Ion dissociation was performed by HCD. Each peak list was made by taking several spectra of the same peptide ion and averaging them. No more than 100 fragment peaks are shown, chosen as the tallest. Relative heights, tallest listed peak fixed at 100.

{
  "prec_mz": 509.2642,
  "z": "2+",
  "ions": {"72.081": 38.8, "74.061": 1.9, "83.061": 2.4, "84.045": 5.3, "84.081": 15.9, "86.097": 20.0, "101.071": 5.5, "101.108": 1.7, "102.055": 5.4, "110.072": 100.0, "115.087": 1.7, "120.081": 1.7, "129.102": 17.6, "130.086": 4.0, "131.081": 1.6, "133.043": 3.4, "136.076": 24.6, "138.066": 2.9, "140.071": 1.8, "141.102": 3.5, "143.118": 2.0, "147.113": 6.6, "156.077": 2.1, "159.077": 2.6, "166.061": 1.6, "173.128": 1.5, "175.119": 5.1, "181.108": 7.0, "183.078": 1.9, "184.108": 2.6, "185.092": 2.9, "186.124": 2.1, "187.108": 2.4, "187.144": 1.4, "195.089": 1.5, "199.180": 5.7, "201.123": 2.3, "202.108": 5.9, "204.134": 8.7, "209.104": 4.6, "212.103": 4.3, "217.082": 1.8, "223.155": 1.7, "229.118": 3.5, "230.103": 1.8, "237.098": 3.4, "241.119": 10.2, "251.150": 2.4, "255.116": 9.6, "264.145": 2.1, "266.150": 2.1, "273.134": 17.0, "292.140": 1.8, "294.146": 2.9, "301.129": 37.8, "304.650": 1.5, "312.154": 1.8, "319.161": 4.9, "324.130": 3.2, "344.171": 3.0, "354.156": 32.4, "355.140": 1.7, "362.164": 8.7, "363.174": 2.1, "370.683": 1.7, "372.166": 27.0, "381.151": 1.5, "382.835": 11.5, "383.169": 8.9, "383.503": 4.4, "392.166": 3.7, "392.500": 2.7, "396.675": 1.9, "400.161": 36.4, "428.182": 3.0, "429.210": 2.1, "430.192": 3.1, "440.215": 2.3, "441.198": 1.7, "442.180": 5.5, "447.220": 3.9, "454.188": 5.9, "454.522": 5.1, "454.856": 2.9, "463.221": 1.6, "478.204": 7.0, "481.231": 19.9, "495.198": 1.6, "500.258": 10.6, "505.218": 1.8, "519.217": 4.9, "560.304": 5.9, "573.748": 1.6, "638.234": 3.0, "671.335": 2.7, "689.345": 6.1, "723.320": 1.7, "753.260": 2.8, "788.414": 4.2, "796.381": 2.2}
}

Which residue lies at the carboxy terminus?
Lysine, K.

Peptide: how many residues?
A total of 9 residues.

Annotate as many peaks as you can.
m/z 72.081: imm V
m/z 74.061: imm T
m/z 84.045: imm E-H2O
m/z 84.081: imm K-NH3
m/z 86.097: imm L/I
m/z 101.071: a1
m/z 101.108: imm K
m/z 102.055: imm E
m/z 129.102: y1-H2O
m/z 130.086: y1-NH3
m/z 147.113: y1
m/z 186.124: y2-H2O
m/z 187.108: y2-NH3
m/z 204.134: y2
m/z 212.103: b2-H2O
m/z 312.154: b3-NH3
m/z 319.161: y3
m/z 429.210: y4-H2O
m/z 430.192: y4-NH3
m/z 440.215: b4-H2O
m/z 441.198: b4-NH3
m/z 447.220: y4
m/z 500.258: parent-H2O²⁺
m/z 560.304: y5
m/z 671.335: y6-H2O
m/z 689.345: y6
m/z 788.414: y7
m/z 796.381: b7-H2O

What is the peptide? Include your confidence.
  QTVEIQDGK: very strong

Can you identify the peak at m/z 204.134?
m/z 204.134: y2, the last 2 residues (GK), charge 1+.